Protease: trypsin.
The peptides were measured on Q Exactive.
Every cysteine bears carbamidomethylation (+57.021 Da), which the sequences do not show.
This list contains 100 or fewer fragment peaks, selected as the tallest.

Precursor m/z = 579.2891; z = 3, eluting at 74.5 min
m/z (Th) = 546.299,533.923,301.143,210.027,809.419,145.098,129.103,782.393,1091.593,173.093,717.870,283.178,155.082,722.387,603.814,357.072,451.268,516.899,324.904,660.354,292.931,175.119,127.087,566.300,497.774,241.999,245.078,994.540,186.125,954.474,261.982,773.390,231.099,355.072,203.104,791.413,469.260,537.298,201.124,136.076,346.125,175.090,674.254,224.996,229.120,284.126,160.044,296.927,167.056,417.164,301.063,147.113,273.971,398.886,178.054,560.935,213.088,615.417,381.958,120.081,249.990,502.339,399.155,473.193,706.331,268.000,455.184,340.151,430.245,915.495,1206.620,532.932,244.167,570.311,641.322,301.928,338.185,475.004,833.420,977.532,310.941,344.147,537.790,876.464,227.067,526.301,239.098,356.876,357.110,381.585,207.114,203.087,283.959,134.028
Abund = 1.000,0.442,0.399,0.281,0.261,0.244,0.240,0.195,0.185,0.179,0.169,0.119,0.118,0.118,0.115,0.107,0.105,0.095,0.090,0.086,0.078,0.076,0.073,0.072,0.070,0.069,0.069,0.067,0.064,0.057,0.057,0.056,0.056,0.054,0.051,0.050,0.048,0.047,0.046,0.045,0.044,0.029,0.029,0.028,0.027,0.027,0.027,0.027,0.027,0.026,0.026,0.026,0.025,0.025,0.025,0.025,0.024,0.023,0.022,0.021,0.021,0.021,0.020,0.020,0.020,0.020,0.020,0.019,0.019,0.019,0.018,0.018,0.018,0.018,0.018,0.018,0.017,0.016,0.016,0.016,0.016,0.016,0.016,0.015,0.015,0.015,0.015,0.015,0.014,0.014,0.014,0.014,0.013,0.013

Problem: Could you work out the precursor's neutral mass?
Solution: The calculation (m/z − 1.00728) × 3 returns 1734.845 Da.

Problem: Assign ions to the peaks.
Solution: 136.076 (imm. Y), 145.098 (a2), 155.082 (b2-H2O), 173.093 (b2), 175.119 (y1), 186.125 (int(GK)), 201.124 (int(DL-CO)), 203.104 (int(TE-CO)), 213.088 (int(DP)), 227.067 (int(ED-H2O)), 229.120 (int(DL)), 231.099 (int(TE)), 245.078 (int(ED)), 283.178 (int(PGK)), 284.126 (b3-H2O), 338.185 (y2), 344.147 (int(DLD)), 346.125 (int(TED)), 399.155 (b4-H2O), 417.164 (b4), 451.268 (y3), 469.260 (y8(2+)), 473.193 (int(EDLD)), 497.774 (y9(2+)), 526.301 (int(PGKSGV)), 537.298 (y10-H2O(2+)), 537.790 (y10-NH3(2+)), 546.299 (y10(2+)), 566.300 (y4), 603.814 (y11(2+)), 660.354 (y12(2+)), 717.870 (y13(2+)), 722.387 (y6), 773.390 (y14-H2O(2+)), 782.393 (y14(2+)), 791.413 (y7-H2O), 809.419 (y7), 994.540 (y9), 1091.593 (y10), 1206.620 (y11)

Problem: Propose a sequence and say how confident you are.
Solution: {"ATEDLDPGKSGVDIYR": 0.99}

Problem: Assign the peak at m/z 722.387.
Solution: mz=722.387; ion=y6; description=the last 6 residues (GVDIYR), charge 1+